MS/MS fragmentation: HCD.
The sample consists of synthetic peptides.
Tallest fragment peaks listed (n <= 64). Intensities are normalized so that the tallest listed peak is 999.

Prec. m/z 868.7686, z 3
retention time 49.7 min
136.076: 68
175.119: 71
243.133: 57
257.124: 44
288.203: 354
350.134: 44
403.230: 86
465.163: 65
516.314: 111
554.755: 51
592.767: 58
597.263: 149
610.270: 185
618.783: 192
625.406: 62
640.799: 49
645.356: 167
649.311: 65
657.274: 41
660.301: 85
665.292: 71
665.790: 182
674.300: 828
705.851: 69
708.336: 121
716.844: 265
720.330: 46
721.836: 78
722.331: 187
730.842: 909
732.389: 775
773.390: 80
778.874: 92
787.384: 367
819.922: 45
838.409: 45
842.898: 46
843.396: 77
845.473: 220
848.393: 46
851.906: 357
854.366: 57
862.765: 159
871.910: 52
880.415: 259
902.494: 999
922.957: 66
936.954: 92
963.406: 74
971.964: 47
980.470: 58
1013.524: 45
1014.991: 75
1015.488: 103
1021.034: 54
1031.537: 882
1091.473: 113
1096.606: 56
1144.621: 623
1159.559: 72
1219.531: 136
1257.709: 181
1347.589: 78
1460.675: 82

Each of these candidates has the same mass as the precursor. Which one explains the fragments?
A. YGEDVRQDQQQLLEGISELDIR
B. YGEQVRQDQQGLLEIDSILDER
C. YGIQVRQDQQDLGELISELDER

Option A: YGEDVRQDQQQLLEGISELDIR. Number of matched b and y ions: 28 for A, 6 for B and 3 for C.

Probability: 0.99
Fragment matches: 136.076 [imm(Y)]; 175.119 [y1]; 243.133 [int(LE)]; 257.124 [int(QQ)]; 288.203 [y2]; 350.134 [b3]; 403.230 [y3]; 465.163 [b4]; 516.314 [y4]; 610.270 [b10^2]; 645.356 [y5]; 665.292 [b11-H2O^2]; 665.790 [b11-NH3^2]; 674.300 [b11^2]; 720.330 [b6]; 721.836 [b12-H2O^2]; 722.331 [b12-NH3^2]; 730.842 [b12^2]; 732.389 [y6]; 778.874 [b13-NH3^2]; 787.384 [b13^2]; 842.898 [b14-H2O^2]; 843.396 [b14-NH3^2]; 845.473 [y7]; 848.393 [b7]; 851.906 [b14^2]; 862.765 [prec-H2O^3]; 871.910 [b15-NH3^2]; 880.415 [b15^2]; 902.494 [y8]; 936.954 [b16^2]; 971.964 [b17-NH3^2]; 980.470 [b17^2]; 1013.524 [y9-H2O]; 1021.034 [y17^2]; 1031.537 [y9]; 1091.473 [b9]; 1144.621 [y10]; 1219.531 [b10]; 1257.709 [y11]; 1347.589 [b11]; 1460.675 [b12]